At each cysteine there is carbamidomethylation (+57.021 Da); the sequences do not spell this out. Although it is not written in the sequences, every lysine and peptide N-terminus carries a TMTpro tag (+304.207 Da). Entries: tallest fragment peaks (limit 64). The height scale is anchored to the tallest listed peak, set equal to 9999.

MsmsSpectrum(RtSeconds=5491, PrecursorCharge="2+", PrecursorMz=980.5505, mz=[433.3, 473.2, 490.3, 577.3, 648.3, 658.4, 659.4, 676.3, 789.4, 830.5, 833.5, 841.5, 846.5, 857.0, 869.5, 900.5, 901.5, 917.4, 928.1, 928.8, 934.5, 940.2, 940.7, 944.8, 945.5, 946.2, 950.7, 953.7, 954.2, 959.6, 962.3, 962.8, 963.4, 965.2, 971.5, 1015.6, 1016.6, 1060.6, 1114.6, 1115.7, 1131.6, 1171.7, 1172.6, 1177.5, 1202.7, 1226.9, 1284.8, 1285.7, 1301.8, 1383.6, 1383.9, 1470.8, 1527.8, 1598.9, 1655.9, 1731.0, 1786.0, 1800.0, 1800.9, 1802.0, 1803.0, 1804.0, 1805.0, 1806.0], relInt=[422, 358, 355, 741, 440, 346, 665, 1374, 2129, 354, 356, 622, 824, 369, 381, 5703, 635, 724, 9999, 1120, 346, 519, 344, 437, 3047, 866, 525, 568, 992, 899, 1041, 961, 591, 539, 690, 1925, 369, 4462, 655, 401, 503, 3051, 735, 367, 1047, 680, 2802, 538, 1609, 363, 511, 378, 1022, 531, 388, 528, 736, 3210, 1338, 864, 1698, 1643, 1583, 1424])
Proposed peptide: GAGSVLGVDAAVWQGLR
P(correct): 0.99
Share of listed intensity explained: 51%
Bond coverage: 13 of 16
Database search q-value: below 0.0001
Source protein: Chaperone protein HscA (KY5_6293c, A0A291QHW6)
Species: Streptomyces formicae
Peak identities: 473.2 y4; 659.4 y5; 900.5 y8; 1015.6 y9; 1114.6 y10; 1171.7 y11; 1284.8 y12; 1383.9 y13; 1470.8 y14; 1527.8 y15; 433.3 b2; 490.3 b3; 577.3 b4; 676.3 b5; 789.4 b6; 846.5 b7; 945.5 b8; 1060.6 b9; 1131.6 b10; 1202.7 b11; 1301.8 b12; 1786.0 b16; 658.4 b5-H2O; 1655.9 b15-NH3; 648.3 a5; 971.5 p-H2O++; 901.5 y8 isotope; 1016.6 y9 isotope; 1115.7 y10 isotope; 1172.6 y11 isotope; 1285.7 y12 isotope

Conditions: Sample source (organism): Streptomyces formicae. Recorded for this sample: material: whole-cell biomass; medium: SFM agar; time: 5 days growth. Enzyme: trypsin. For these measurements the instrument was Orbitrap Eclipse and fragmentation was done by CID. Fragments were measured at unit resolution, so match them within 0.5 m/z.